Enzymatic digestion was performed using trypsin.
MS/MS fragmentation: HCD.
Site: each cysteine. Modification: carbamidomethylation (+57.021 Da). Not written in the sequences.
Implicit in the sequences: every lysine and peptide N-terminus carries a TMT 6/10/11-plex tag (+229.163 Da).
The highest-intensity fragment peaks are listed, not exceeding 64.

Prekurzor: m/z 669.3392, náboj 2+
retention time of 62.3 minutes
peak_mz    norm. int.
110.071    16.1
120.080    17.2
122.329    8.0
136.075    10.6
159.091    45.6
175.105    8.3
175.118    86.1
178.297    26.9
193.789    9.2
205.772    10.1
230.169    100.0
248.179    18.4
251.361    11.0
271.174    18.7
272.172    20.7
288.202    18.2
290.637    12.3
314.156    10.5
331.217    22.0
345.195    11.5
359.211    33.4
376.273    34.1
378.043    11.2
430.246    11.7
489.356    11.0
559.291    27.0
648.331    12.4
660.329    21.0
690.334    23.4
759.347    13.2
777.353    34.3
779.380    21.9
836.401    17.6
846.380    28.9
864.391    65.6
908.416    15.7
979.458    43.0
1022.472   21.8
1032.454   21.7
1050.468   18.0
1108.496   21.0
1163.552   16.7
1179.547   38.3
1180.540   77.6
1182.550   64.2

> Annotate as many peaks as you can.
| m/z | ion |
|---|---|
| 175.118 | y1 +R |
| 288.202 | y2 +L |
| 779.380 | y6 |
| 908.416 | y7 +E |
| 979.458 | y8 +A |
| 359.211 | b1 +E |
| 430.246 | b2 +A |
| 559.291 | b3 +E |
| 690.334 | b4 +M |
| 777.353 | b5 +S |
| 864.391 | b6 +S |
| 1050.468 | b7 +W |
| 1163.552 | b8 +L |
| 271.174 | y2-17 |
| 759.347 | b5-18 |
| 846.380 | b6-18 |
| 1032.454 | b7-18 |
| 331.217 | a1 |
| 836.401 | a6 |
| 1022.472 | a7 |
| 660.329 | precursor-18^2 |
| 159.091 | Imm-W |
| 230.169 | intact tag |

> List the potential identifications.
EAEMSSWLR, probability 0.99

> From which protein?
Spectrin beta chain, non-erythrocytic 2 (SPTBN2, O15020, Homo sapiens), residues 2313 to 2321; number of other genes with the same peptide: 1.

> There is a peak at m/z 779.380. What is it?
Ion: y6. m/z: 779.380. Corresponds to the last 6 residues (MSSWLR), charge 1+.

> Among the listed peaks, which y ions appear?
y1, y2, y6, y7 and y8.

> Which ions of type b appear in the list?
b1, b2, b3, b4, b5, b6, b7 and b8.